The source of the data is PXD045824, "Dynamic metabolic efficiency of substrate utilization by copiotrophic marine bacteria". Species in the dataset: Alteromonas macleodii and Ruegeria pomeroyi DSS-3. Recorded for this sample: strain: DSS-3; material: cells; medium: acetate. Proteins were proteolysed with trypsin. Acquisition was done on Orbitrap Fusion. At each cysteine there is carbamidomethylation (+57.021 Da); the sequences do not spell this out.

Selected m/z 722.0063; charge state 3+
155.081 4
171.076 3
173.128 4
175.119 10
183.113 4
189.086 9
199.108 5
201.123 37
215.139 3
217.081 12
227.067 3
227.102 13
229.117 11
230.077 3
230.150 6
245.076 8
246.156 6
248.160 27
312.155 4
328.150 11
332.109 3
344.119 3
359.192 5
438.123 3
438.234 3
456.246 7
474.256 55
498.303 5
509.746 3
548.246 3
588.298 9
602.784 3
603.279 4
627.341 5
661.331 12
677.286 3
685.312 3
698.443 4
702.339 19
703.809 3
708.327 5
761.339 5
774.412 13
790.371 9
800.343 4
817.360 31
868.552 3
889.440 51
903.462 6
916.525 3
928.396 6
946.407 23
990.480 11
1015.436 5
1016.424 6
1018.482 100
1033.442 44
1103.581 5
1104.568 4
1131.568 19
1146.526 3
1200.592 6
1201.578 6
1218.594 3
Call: DLLREFDELSEDNNPETK
Estimated confidence: confident
Molecular formula: C91H142N24O37; Calculated monoisotopic mass: 2162.9968 Da; Precursor mass error: +0.1 ppm; Explained intensity: 82%; Cleavages seen: 13 of 17; From protein: Chaperone protein DnaJ (dnaJ, Q5LWJ5); Residues: 349-366; Protein's organism: Ruegeria pomeroyi
Fragment assignments:
- 189.086: SE-CO internal
- 199.108: PE-CO internal
- 201.123: a2
- 217.081: SE internal
- 227.067: DE-H2O internal
- 227.102: PE internal
- 229.117: b2
- 230.077: DN internal
- 230.150: y2-H2O
- 245.076: DE internal
- 248.160: y2
- 328.150: PET internal
- 332.109: SED internal
- 344.119: DNN internal
- 359.192: y3-H2O
- 456.246: y4-H2O
- 474.256: y4
- 498.303: b4
- 509.746: b8^2
- 548.246: REFD internal
- 588.298: y5
- 627.341: b5
- 685.312: y6-NH3
- 702.339: y6
- 774.412: b6
- 800.343: y7-NH3
- 817.360: y7
- 889.440: b7
- 928.396: y8-H2O
- 946.407: y8
- 1015.436: y9-H2O
- 1016.424: y9-NH3
- 1018.482: b8
- 1033.442: y9
- 1131.568: b9
- 1146.526: y10
- 1200.592: b10-H2O
- 1201.578: b10-NH3
- 1218.594: b10